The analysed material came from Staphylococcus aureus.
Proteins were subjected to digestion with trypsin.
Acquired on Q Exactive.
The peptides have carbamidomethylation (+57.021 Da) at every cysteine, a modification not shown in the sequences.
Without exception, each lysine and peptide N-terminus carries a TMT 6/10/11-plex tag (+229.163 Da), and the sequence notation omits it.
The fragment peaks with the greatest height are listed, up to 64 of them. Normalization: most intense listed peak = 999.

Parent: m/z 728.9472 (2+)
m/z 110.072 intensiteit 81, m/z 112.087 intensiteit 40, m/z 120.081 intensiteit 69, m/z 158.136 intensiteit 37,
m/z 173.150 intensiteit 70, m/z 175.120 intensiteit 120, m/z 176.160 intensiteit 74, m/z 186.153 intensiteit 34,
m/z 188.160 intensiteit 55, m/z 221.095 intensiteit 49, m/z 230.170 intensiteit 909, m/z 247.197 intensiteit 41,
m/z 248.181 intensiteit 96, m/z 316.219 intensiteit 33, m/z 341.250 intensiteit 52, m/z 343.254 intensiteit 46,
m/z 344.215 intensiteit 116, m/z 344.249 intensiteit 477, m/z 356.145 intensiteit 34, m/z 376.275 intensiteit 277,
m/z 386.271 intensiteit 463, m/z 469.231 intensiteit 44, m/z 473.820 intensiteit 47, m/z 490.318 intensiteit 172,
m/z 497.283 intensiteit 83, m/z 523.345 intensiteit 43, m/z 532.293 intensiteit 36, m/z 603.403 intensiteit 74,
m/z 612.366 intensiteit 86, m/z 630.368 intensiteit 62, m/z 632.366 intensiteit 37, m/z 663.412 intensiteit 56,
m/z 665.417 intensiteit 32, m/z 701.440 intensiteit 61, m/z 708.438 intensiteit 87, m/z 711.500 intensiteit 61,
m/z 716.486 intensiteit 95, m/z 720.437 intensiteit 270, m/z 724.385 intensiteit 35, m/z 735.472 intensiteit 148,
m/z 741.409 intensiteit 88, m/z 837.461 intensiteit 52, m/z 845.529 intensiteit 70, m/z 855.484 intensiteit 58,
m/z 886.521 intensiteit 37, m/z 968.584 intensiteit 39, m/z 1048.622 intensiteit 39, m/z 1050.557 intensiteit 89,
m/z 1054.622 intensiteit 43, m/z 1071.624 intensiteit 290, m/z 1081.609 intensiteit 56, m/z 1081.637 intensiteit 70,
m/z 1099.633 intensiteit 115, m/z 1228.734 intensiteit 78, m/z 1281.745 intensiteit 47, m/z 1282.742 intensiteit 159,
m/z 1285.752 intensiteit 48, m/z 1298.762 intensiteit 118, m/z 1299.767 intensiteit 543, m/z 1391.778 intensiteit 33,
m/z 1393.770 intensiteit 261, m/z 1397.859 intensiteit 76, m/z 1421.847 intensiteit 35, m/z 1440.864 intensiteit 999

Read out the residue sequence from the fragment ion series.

The precursor, m/z 728.9472 with charge state 2+, has neutral mass 1455.880 Da.

y series, C-terminal end first, starting from the mass of water plus a proton (19.018):
y1 376.275: +357.257 = K(+229.16)
y2 490.318: +114.043 = N
y3 603.403: +113.085 = L/I
y4 716.486: +113.083 = L/I
y5 845.529: +129.043 = E
y7 1071.624: +226.095 = tentatively E + P, order unknown
From the last y ion to the whole peptide (MH+): 385.26 = R with the terminal +229.16

b ladder, starting at 1.007 for a proton, read from the N-terminus:
b1 386.271: +385.264 = R with the terminal +229.16
b3 612.366: +226.095 = tentatively E + P, order unknown
b4 741.409: +129.043 = E

Putting the steps together: R<226.095>ELLNK. This is not a full sequence. Leu and Ile weigh the same, so both are written L.

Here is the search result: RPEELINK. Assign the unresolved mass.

Gap 226.095 -> PE (226.095)
Peptide mass: 1455.882 Da (calculated).

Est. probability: 99%
Annotated peaks:
- imm(R-NH3), 112.087
- cleaved tag, 230.170
- internal-PEE, 356.145
- y1, 376.275
- b1, 386.271
- internal-PEEL, 469.231
- y2, 490.318
- y3, 603.403
- b3, 612.366
- y4, 716.486
- precursor-NH3^2+, 720.437
- b4-NH3, 724.385
- b4, 741.409
- b5-NH3, 837.461
- y5, 845.529
- y7, 1071.624